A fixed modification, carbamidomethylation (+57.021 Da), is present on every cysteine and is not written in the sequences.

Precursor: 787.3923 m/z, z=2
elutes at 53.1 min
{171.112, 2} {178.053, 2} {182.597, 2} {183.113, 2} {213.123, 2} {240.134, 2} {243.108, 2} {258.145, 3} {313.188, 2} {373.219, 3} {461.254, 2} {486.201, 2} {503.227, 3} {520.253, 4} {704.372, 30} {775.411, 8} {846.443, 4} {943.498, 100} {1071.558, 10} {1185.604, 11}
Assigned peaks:
373.219,y3 +PTR
704.372,y6 +PFS
775.411,y7 +A
846.443,y8 +A
943.498,y9 +P
1071.558,y10 +Q
1185.604,y11 +N
171.112,b2 +LG
258.145,b3 +S
503.227,b5 +MN
240.134,b3-H2O
486.201,b5-NH3
243.108,int NQ
Match: LGSMNQPAAPFSPTR
Reliability: 0.99
Close rivals: -
PTMs: none
Calculated mass: 1572.7719 Da
Mass error: -1.2 ppm
Share of listed intensity explained: 92%
Neutral mass: 1572.770 Da

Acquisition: The sample comes from Mus musculus. The sample: material: soleus muscle fiber sarcoplasm, laser-microdissected; extract: tryptic digest. Proteins were digested with trypsin. Measured on Q Exactive.